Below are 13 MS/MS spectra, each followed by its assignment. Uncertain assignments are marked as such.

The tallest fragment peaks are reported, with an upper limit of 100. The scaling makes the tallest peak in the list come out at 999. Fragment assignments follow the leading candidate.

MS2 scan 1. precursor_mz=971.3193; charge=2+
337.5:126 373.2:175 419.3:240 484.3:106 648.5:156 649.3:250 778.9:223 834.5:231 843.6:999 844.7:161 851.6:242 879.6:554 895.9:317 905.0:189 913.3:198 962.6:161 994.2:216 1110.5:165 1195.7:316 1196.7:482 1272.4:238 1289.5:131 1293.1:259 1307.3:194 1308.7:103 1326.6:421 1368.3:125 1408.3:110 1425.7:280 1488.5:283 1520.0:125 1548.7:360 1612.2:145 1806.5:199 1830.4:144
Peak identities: [(419.3, "y3"), (649.3, "y5"), (879.6, "y7"), (994.2, "y8"), (1196.7, "y10"), (1488.5, "y12"), (1408.3, "b13"), (1307.3, "y11-H2O"), (843.6, "y15-H3PO4^2+"), (648.5, "b7-H3PO4"), (1425.7, "b14-H3PO4"), (962.6, "precursor-H2O^2+")]
Best hit: SAGAS[+79.9663]YESDDDDDDM[+15.9949]PR (65%); or S[+79.9663]AGASYESDDDDDDM[+15.9949]PR (30%)
The doubt is over which residue is modified.
Measured neutral mass: 1940.624 Da

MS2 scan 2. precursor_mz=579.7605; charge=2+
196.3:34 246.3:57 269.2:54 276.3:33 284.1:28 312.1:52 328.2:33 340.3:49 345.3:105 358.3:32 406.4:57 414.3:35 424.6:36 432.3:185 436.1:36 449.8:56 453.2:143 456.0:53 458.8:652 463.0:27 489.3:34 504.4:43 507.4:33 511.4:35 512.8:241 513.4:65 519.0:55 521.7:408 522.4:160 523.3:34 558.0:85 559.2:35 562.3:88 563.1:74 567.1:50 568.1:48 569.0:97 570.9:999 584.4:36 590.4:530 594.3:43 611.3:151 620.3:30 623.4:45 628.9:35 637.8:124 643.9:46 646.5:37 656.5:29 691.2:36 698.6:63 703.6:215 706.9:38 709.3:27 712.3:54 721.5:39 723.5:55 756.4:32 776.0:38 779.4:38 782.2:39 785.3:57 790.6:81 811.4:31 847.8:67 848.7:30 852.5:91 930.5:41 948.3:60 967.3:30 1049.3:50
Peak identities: [(246.3, "y2"), (345.3, "y3"), (432.3, "y4"), (590.4, "y6"), (703.6, "y7"), (790.6, "y8"), (312.1, "b3"), (656.5, "b7"), (458.8, "y10-H3PO4^2+"), (358.3, "b5-H3PO4"), (709.3, "b8-H2O"), (284.1, "a3"), (570.9, "precursor-H2O^2+")]
Best hit: GSS[+79.9663]GSLSASVAR (90%); or GS[+79.9663]SGSLSASVAR (10%)
The doubt is over which residue is modified.
Mods: phosphorylation on S3
Intensity explained: 45%
Measured neutral mass: 1157.506 Da

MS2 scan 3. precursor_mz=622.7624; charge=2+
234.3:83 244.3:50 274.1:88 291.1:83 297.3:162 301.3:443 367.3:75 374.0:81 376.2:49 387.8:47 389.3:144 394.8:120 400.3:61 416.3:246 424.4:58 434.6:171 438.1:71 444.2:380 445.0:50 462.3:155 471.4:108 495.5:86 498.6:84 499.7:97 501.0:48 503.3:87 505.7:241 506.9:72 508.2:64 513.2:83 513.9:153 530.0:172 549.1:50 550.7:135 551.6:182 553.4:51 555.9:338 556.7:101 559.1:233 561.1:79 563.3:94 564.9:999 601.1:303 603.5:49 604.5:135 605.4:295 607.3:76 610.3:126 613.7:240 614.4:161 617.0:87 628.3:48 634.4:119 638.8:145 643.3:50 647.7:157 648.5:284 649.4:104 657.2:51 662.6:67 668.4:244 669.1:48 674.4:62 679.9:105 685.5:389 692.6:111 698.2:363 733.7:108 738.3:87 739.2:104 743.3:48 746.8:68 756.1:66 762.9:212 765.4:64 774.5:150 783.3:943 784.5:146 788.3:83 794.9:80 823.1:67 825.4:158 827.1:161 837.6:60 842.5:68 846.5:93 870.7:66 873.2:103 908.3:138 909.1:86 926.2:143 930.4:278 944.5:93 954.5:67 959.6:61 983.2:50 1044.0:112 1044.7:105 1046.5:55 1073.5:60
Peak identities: [(244.3, "y2"), (301.3, "y3"), (400.3, "y4"), (668.4, "y6"), (783.3, "y7"), (930.4, "y8"), (462.3, "b4"), (944.5, "b8"), (685.5, "y7-H3PO4"), (765.4, "y7-H2O"), (297.3, "b3-H2O"), (444.2, "b4-H2O"), (846.5, "b8-H3PO4"), (613.7, "precursor-H2O^2+"), (784.5, "y7 13C")]
Best hit: EANFDS[+79.9663]TVGPK (80%); or EANFDST[+79.9663]VGPK (15%)
The doubt is over which residue is modified.
Measured neutral mass: 1243.510 Da

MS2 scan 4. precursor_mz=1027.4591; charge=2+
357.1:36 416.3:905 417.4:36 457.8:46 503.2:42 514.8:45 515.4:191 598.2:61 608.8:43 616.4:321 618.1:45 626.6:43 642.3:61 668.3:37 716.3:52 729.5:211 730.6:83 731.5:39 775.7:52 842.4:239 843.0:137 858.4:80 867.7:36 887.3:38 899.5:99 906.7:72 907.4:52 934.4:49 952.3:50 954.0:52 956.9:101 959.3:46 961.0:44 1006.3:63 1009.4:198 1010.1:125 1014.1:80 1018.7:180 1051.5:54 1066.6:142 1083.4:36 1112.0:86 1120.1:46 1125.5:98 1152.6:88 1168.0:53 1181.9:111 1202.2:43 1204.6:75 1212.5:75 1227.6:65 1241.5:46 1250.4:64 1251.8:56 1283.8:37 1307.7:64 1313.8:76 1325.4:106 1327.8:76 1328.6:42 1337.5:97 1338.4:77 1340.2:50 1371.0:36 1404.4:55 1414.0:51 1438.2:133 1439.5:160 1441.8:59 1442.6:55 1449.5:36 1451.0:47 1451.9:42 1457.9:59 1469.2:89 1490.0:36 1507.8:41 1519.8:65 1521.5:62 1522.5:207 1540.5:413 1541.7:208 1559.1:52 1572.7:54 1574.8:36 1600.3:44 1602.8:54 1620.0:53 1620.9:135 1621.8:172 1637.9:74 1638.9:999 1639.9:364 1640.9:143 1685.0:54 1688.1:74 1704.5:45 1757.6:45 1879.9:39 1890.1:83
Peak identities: [(416.3, "y4"), (515.4, "y5"), (616.4, "y6"), (729.5, "y7"), (899.5, "y9"), (1066.6, "y10"), (1325.4, "b12"), (1638.9, "b15"), (1879.9, "b18"), (1439.5, "y13-H2O"), (1227.6, "b12-H3PO4"), (1441.8, "b14-H3PO4"), (1521.5, "b14-H2O"), (1540.5, "b15-H3PO4"), (1637.9, "b16-H3PO4"), (716.3, "a7"), (842.4, "y8 or y15^2+"), (1018.7, "precursor-H2O^2+"), (417.4, "y4 13C"), (730.6, "y7 13C"), (1541.7, "b15-H3PO4 13C"), (1639.9, "b15 13C")]
Best hit: GLAEPEM[+15.9949]EDS[+79.9663]GIITVPSGR (98%)
Mods: oxidation on M7 and phosphorylation on S10
Intensity explained: 49%
Measured neutral mass: 2052.904 Da

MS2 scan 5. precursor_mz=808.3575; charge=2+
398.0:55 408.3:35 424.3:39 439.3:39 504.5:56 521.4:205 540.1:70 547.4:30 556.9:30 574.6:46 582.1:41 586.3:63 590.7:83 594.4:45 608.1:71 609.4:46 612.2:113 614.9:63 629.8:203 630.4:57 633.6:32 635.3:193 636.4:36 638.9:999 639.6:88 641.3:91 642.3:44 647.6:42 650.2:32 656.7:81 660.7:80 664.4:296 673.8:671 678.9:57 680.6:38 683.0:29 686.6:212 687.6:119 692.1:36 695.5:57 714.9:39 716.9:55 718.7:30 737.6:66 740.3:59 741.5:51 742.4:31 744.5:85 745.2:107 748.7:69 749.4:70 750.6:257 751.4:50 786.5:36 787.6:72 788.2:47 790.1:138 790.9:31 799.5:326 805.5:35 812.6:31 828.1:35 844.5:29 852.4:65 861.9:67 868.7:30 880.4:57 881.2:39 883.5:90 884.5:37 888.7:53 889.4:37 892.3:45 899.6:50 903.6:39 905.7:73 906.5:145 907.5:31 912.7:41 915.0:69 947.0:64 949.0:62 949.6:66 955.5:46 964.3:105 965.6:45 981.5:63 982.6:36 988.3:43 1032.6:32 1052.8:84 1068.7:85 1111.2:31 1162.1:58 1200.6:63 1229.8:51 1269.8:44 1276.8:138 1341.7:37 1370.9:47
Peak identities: [(408.3, "y3"), (521.4, "y4"), (635.3, "y6"), (750.6, "y7"), (906.5, "y8"), (590.7, "y11^2+"), (1276.8, "y12"), (638.9, "y12^2+"), (981.5, "b9"), (673.8, "y13-H3PO4^2+"), (612.2, "b7-H3PO4"), (883.5, "b9-H3PO4"), (964.3, "b9-NH3"), (686.6, "b14-H3PO4^2+"), (799.5, "precursor-H2O^2+"), (636.4, "y6 13C"), (751.4, "y7 13C"), (884.5, "b9-H3PO4 13C"), (907.5, "y8 13C"), (982.6, "b9 13C")]
Best hit: TAS[+79.9663]PTGDRDGGLNFK (85%); or TASPT[+79.9663]GDRDGGLNFK (5%)
The doubt is over which residue is modified.
Mods: phosphorylation on S3
Intensity explained: 45%
Measured neutral mass: 1614.700 Da

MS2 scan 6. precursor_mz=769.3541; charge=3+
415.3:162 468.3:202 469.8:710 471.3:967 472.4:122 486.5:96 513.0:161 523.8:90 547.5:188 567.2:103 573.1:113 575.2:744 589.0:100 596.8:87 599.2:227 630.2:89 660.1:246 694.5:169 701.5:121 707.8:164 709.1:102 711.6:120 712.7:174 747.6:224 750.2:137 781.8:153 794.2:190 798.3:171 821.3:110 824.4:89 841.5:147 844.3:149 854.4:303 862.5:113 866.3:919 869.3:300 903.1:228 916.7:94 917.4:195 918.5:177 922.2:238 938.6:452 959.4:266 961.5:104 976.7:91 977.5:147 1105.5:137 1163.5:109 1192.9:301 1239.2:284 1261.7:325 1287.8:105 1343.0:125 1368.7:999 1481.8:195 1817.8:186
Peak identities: [(471.3, "y4"), (599.2, "y5"), (712.7, "y6"), (841.5, "y7"), (938.6, "y8"), (469.8, "y8^2+"), (866.3, "y15^2+"), (575.2, "b5"), (844.3, "b8"), (1368.7, "b12"), (798.3, "b14^2+"), (854.4, "b15^2+"), (694.5, "y6-H2O"), (824.4, "y7-NH3"), (1817.8, "b16-H2O"), (869.3, "b16-H3PO4^2+"), (472.4, "y4 13C")]
Best hit: WLFGAPGDS[+79.9663]IDEPELQPAQR (90%)
Mods: phosphorylation on S9
Intensity explained: 52%
Measured neutral mass: 2305.040 Da

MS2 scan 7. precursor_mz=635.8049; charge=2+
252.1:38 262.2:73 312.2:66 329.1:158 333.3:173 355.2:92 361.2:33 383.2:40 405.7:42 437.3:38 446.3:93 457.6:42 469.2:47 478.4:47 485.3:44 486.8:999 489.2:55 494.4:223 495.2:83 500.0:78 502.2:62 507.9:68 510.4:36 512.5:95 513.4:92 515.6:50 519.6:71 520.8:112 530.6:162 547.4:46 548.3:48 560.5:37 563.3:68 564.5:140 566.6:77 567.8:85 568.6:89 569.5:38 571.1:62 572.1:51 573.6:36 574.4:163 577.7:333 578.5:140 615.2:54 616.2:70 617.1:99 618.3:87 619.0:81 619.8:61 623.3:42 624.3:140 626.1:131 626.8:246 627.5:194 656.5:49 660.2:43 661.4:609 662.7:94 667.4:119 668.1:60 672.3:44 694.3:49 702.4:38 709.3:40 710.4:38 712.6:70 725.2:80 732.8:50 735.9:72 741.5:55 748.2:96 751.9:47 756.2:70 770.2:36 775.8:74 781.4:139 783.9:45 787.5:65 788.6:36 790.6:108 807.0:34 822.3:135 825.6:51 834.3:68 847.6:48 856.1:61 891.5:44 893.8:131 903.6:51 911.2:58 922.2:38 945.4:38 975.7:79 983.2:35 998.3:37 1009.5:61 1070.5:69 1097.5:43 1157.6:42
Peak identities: [(262.2, "y2"), (333.3, "y3"), (446.3, "y4"), (574.4, "y5"), (661.4, "y6"), (790.6, "y7"), (903.6, "y8"), (1070.5, "y9"), (1157.6, "y10"), (1009.5, "b9"), (486.8, "y9-H3PO4^2+"), (383.2, "b4-H3PO4"), (512.5, "b5-H3PO4"), (626.8, "precursor-H2O^2+")]
Best hit: ISS[+79.9663]LESQLASR (95%); or IS[+79.9663]SLESQLASR (5%)
The doubt is over which residue is modified.
Mods: phosphorylation on S3
Intensity explained: 31%
Measured neutral mass: 1269.595 Da

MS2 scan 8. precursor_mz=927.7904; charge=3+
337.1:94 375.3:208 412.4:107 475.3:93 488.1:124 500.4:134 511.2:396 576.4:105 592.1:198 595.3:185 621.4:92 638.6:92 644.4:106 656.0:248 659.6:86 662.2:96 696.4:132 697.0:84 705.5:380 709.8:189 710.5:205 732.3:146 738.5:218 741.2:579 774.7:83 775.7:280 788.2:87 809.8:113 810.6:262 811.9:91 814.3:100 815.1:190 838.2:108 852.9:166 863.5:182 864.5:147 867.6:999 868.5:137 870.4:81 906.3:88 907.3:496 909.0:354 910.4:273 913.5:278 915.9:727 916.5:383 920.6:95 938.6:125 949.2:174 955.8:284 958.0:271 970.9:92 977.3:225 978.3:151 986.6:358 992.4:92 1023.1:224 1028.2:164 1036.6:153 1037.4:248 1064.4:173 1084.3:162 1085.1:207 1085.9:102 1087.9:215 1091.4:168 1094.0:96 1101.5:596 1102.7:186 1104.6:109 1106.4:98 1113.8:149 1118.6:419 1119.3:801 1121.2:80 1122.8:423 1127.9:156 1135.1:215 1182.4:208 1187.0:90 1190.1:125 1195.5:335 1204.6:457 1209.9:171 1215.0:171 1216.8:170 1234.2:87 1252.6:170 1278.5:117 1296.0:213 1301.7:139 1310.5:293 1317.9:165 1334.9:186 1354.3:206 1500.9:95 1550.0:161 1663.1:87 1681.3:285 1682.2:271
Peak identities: [(375.3, "y3"), (595.3, "y5"), (810.6, "y7"), (867.6, "y8"), (938.6, "y9"), (1101.5, "y10"), (1301.7, "y12"), (1127.9, "y21^2+"), (1215.0, "y23^2+"), (738.5, "b7"), (705.5, "b13^2+"), (741.2, "b14^2+"), (986.6, "b19^2+"), (1037.4, "b20^2+"), (1094.0, "b21^2+"), (1122.8, "b22^2+"), (1036.6, "b10-NH3"), (1195.5, "b23-H2O^2+"), (920.6, "y9-H2O or y17-H2O^2+"), (868.5, "y8 13C")]
Best hit: QPQSSPLSVEEQVASLYAGTNGYLDK (99%)
Mods: none
Intensity explained: 28%
Measured neutral mass: 2780.349 Da

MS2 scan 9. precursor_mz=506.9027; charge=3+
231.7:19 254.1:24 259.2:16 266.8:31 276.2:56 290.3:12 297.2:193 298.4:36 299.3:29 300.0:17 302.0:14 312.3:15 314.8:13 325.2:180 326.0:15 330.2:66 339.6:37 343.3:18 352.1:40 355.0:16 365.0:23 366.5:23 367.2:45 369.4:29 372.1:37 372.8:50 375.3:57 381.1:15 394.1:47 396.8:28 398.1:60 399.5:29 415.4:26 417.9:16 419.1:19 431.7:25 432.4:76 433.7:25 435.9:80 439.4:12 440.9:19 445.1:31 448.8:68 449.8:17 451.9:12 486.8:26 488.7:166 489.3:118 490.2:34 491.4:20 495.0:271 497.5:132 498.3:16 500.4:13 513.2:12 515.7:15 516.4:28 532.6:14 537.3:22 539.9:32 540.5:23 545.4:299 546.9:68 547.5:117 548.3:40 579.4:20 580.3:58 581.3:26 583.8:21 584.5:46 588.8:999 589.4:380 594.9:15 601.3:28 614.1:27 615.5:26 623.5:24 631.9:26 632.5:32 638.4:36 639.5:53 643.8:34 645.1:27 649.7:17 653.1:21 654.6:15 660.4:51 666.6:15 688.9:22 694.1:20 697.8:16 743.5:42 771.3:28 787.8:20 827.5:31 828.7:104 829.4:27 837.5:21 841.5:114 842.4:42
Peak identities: [(488.7, "y8^2+"), (545.4, "y9^2+"), (588.8, "y10^2+"), (743.5, "b8"), (325.2, "b4-H2O")]
Best hit: EGGVSLEAVS[+79.9663]HTPR (50%); or EGGVSLEAVSHT[+79.9663]PR (45%)
The doubt is over which residue is modified.
Measured neutral mass: 1517.686 Da

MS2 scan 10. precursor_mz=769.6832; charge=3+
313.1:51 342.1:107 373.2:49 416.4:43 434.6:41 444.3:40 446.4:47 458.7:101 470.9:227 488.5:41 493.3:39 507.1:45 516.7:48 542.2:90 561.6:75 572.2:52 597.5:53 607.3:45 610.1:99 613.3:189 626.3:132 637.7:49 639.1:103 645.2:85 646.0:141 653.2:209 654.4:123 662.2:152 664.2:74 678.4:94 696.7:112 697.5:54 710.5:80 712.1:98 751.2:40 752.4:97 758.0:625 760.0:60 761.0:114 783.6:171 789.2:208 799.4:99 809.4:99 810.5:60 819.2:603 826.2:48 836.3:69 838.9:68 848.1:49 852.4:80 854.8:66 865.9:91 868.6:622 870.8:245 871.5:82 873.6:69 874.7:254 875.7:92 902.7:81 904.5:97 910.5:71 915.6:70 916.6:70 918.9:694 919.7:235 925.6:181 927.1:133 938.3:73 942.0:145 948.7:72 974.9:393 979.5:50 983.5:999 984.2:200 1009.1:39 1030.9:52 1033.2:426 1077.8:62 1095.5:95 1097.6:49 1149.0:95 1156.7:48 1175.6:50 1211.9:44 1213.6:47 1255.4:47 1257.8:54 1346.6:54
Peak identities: [(542.2, "y4"), (613.3, "y5"), (868.6, "y15^2+"), (1033.2, "y18^2+"), (572.2, "b5"), (1095.5, "b10"), (373.2, "y3-H3PO4"), (444.3, "y4-H3PO4"), (871.5, "y8-H3PO4"), (1213.6, "y11-H3PO4"), (984.2, "y18-H3PO4^2+"), (653.2, "b6-H2O"), (710.5, "b13-H2O^2+"), (342.1, "y2 or b3"), (470.9, "y3 or b4"), (819.2, "y14^2+ or y15-H3PO4^2+"), (918.9, "y16^2+ or b17^2+"), (983.5, "y17^2+ or b18^2+")]
Best hit: [+42.0106]-AEVETVPVEVDQVEQAAES[+79.9663]R (99%)
Mods: acetylation on the N-terminus and phosphorylation on S19
Intensity explained: 41%
Measured neutral mass: 2306.028 Da

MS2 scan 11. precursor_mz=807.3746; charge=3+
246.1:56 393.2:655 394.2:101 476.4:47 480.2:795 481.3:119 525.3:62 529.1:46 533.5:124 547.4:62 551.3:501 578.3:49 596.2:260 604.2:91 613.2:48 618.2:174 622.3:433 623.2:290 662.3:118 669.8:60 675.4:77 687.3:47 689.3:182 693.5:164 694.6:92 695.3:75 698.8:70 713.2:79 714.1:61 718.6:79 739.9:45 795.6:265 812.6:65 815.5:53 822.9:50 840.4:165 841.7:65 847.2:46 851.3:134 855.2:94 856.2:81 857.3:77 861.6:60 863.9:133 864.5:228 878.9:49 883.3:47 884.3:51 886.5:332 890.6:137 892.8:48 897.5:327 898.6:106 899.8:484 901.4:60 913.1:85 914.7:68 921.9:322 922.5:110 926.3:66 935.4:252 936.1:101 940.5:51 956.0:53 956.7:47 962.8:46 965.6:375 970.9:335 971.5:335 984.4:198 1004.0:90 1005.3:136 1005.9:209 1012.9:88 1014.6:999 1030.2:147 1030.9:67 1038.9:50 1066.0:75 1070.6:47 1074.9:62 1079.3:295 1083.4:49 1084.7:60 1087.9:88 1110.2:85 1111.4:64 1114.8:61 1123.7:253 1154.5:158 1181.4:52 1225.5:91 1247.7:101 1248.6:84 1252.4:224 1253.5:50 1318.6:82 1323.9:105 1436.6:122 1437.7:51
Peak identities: [(246.1, "y2"), (393.2, "y3"), (480.2, "y4"), (551.3, "y5"), (622.3, "y6"), (693.5, "y7"), (840.4, "y8"), (897.5, "y9"), (984.4, "y10"), (863.9, "y18^2+"), (956.0, "y20^2+"), (1012.9, "y21^2+"), (1070.6, "y22^2+"), (1181.4, "b11"), (1252.4, "b12"), (662.3, "b13^2+"), (1436.6, "b14"), (864.5, "b17^2+"), (935.4, "b19^2+"), (970.9, "b20^2+"), (1014.6, "b21^2+"), (1087.9, "b22^2+"), (1123.7, "b23^2+"), (675.4, "y7-H2O"), (1004.0, "y21-H2O^2+"), (525.3, "b5-H3PO4"), (596.2, "b6-H3PO4"), (1083.4, "b11-H3PO4"), (1154.5, "b12-H3PO4"), (1225.5, "b13-H3PO4"), (613.2, "b13-H3PO4^2+"), (669.8, "b14-H3PO4^2+"), (815.5, "b17-H3PO4^2+"), (851.3, "b18-H3PO4^2+"), (886.5, "b19-H3PO4^2+"), (921.9, "b20-H3PO4^2+"), (965.6, "b21-H3PO4^2+"), (1038.9, "b22-H3PO4^2+"), (899.8, "b18^2+ or y19^2+"), (394.2, "y3 13C"), (481.3, "y4 13C"), (694.6, "y7 13C"), (898.6, "y9 13C"), (1253.5, "b12 13C"), (1437.7, "b14 13C")]
Best hit: S[+79.9663]LDNLASEAEAAALSGFAAASFAR (70%); or SLDNLAS[+79.9663]EAEAAALSGFAAASFAR (25%)
The doubt is over which residue is modified.
Measured neutral mass: 2419.102 Da

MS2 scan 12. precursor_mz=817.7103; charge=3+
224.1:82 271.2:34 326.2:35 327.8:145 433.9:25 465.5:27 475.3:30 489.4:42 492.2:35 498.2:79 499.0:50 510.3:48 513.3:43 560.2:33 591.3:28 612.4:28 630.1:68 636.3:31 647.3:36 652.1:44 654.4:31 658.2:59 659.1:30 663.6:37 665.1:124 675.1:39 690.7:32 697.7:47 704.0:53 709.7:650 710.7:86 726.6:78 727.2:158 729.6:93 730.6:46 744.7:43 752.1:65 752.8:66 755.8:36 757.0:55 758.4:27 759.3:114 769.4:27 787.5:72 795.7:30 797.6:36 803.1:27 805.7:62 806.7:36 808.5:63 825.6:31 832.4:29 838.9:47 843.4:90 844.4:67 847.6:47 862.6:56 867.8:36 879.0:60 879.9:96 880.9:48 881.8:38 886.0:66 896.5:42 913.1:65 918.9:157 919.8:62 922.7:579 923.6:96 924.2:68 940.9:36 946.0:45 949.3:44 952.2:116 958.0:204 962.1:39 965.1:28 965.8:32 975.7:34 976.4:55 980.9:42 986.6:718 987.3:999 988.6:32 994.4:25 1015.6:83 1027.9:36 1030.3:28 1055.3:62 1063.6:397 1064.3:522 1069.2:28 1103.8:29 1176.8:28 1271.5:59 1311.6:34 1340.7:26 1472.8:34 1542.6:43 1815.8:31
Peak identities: [(654.4, "y5"), (327.8, "y5^2+"), (769.4, "y6"), (665.1, "y11^2+"), (729.6, "y12^2+"), (843.4, "y14^2+"), (879.0, "y15^2+"), (922.7, "y16^2+"), (958.0, "y17^2+"), (986.6, "y18^2+"), (1063.6, "y20^2+"), (709.7, "y20^3+"), (326.2, "b3"), (994.4, "b11"), (510.3, "b7-H3PO4"), (896.5, "b11-H3PO4"), (976.4, "b11-H2O"), (513.3, "b12-H3PO4^2+")]
Best hit: ASS[+79.9663]PGGASALDEFGEEPDIRPLR (75%); or AS[+79.9663]SPGGASALDEFGEEPDIRPLR (20%)
The doubt is over which residue is modified.
Measured neutral mass: 2450.109 Da

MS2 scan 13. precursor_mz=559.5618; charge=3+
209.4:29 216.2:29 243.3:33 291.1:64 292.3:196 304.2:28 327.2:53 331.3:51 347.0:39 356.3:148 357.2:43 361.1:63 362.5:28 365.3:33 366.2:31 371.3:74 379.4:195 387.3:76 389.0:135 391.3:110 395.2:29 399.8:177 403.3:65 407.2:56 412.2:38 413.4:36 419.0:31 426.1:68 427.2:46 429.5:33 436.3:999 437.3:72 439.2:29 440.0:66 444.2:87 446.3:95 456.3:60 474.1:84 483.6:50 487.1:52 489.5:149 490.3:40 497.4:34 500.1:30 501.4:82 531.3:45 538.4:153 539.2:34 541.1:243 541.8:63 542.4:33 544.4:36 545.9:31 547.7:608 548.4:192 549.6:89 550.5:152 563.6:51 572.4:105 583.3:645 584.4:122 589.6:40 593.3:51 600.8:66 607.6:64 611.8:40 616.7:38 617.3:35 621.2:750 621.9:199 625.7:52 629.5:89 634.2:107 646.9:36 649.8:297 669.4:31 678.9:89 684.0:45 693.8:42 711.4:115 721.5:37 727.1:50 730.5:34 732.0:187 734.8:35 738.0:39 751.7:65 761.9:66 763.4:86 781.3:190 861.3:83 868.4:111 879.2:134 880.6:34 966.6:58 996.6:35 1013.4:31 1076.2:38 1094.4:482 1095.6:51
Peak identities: [(379.4, "y3"), (436.3, "y4"), (583.3, "y5"), (292.3, "y5^2+"), (711.4, "y6"), (356.3, "y6^2+"), (399.8, "y7^2+"), (732.0, "b6"), (879.2, "b7"), (1094.4, "b9"), (547.7, "b9^2+"), (621.2, "b10^2+"), (649.8, "b11^2+"), (634.2, "b6-H3PO4"), (861.3, "b7-H2O"), (868.4, "b8-H3PO4"), (572.4, "b10-H3PO4^2+"), (541.1, "a5"), (629.5, "b12-H3PO4^2+ or y10-H2O^2+"), (437.3, "y4 13C"), (584.4, "y5 13C"), (1095.6, "b9 13C")]
Best hit: DGTQS[+79.9663]YFSQFGGFR (75%); or DGT[+79.9663]QSYFSQFGGFR (25%)
The doubt is over which residue is modified.
Measured neutral mass: 1675.664 Da

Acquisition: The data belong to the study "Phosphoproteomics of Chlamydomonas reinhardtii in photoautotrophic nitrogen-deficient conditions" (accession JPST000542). The study asks which phosphorylation events depend on the kinase TAR1 in Chlamydomonas reinhardtii under photoautotrophic nitrogen-deficient conditions with air containing 5% CO2. Wild type, the tar1-1 mutant and a third line (C1, probably a complemented line) were sampled at 0, 0.5 and 6 h, with four replicates each, for phosphoproteomics. The proteins were cleaved with trypsin. Instrument of acquisition: LTQ Orbitrap. Fragments were measured at unit resolution, so match them within 0.5 m/z.